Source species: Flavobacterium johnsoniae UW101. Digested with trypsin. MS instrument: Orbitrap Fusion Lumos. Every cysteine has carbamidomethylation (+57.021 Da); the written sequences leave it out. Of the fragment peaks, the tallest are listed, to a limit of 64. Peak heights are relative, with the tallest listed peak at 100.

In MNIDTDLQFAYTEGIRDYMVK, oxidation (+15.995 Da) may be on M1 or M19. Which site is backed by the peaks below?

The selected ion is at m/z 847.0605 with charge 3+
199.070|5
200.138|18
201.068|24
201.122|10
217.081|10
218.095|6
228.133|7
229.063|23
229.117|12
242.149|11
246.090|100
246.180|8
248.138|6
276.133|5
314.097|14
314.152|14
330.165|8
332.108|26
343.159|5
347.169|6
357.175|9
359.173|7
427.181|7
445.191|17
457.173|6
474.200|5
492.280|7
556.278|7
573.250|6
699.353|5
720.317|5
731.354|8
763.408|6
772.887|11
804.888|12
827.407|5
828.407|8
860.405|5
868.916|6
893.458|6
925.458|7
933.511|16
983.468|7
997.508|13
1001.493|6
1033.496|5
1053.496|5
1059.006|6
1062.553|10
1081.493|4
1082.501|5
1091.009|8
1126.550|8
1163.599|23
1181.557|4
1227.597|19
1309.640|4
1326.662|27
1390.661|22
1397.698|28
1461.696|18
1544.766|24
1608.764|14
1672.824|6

Site assignment: M19 (MNIDTDLQFAYTEGIRDYM[Oxidation]VK). Ion(s) b2 at 246.090, y10 at 1227.597 and y11 at 1390.661: match for M19, no match for M1.

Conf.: 99%
Matched peaks:
m/z 199.070: internal-DT-H2O
m/z 200.138: internal-NI-CO
m/z 201.122: internal-ID-CO
m/z 217.081: internal-DT
m/z 218.095: a2
m/z 228.133: internal-NI
m/z 229.063: b2-NH3
m/z 229.117: internal-ID
m/z 242.149: internal-LQ
m/z 246.090: b2
m/z 246.180: y2
m/z 248.138: internal-QF-CO
m/z 276.133: internal-QF
m/z 314.097: internal-DTD-H2O
m/z 330.165: internal-IDT
m/z 332.108: internal-DTD
m/z 343.159: internal-NID
m/z 347.169: internal-QFA
m/z 357.175: internal-DLQ
m/z 359.173: b3
m/z 445.191: internal-IDTD
m/z 457.173: b4-NH3
m/z 474.200: b4
m/z 492.280: y4-CH4SO
m/z 556.278: y4
m/z 699.353: y12-CH4SO++
m/z 731.354: y12++
m/z 763.408: y6-CH4SO
m/z 772.887: y13-CH4SO++
m/z 804.888: y13++
m/z 827.407: y6
m/z 860.405: y14-NH3++
m/z 868.916: y14++
m/z 893.458: y15-CH4SO++
m/z 925.458: y15++
m/z 933.511: y8-CH4SO
m/z 997.508: y8
m/z 1001.493: y17-CH4SO++
m/z 1033.496: y17++
m/z 1059.006: y18-CH4SO++
m/z 1062.553: y9-CH4SO
m/z 1082.501: y18-NH3++
m/z 1091.009: y18++
m/z 1126.550: y9
m/z 1163.599: y10-CH4SO
m/z 1227.597: y10
m/z 1326.662: y11-CH4SO
m/z 1390.661: y11
m/z 1397.698: y12-CH4SO
m/z 1461.696: y12
m/z 1544.766: y13-CH4SO
m/z 1608.764: y13
m/z 1672.824: y14-CH4SO